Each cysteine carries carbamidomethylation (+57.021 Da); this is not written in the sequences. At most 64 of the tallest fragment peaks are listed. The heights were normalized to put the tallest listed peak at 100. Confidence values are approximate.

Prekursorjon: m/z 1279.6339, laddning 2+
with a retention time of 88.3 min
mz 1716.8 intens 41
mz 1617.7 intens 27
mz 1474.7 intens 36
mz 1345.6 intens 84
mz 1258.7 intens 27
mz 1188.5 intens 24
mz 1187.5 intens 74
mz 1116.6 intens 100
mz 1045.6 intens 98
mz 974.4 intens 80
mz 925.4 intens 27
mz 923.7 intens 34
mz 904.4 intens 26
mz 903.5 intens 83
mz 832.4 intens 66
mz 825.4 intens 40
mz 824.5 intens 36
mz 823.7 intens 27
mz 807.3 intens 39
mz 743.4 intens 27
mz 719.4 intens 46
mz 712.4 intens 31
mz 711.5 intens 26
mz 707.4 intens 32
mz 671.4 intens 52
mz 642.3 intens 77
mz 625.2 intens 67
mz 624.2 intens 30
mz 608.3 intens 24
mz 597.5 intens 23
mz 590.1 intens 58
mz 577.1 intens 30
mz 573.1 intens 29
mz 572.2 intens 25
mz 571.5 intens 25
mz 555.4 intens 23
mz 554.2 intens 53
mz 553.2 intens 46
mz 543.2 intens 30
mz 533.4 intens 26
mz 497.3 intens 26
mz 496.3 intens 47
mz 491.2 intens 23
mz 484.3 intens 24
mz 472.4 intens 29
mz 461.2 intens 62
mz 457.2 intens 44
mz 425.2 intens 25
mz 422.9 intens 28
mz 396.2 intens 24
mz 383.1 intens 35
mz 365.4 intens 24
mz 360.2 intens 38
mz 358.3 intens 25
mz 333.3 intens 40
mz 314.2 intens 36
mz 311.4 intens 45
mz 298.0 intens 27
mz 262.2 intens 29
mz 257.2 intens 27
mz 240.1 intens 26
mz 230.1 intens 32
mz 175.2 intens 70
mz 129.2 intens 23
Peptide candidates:
#1 VTQQNASLVE[Methyl]ESAAAAAALEEQASR, 80%
#2 VTQQNASLVEE[Methyl]SAAAAAALEEQASR, 10%
The site of the modification is ambiguous.
Peak identities (first sequence): y(11) = 1116.6; y(10) = 1045.6; y(14) = 1345.6; y(8) = 903.5; y(9) = 974.4; b(6) = 642.3; y(12) = 1187.5; y(1) = 175.2; b(6)-NH3 = 625.2; y(7) = 832.4; y(4) = 461.2; y(5) = 590.1; b(5)-NH3 = 554.2; y(6) = 719.4; b(5)-H2O = 553.2; b(4) = 457.2; y(17) = 1716.8; b(8)-NH3 = 825.4; y(3) = 333.3; y(15) = 1474.7; b(8)-H2O = 824.5; b(7)-NH3 = 712.4; a(5) = 543.2; b(6)-H2O = 624.2; y(5)-NH3 = 573.1; y(2) = 262.2; y(13) = 1258.7; y(16) = 1617.7; y(8) 13C = 904.4; y(5)-H2O = 572.2; y(12) 13C = 1188.5; b(5)-NH3 13C = 555.4

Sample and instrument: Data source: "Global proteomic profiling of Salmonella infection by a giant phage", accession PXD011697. Derived from Salmonella phage SPN3US. Sample conditions: material: cells; medium: M9CA medium with glucose. The proteins were cleaved with trypsin. The mass spectrometer used for acquisition was Orbitrap Fusion Lumos. Low-resolution MS/MS; allow 0.5 m/z on fragment masses.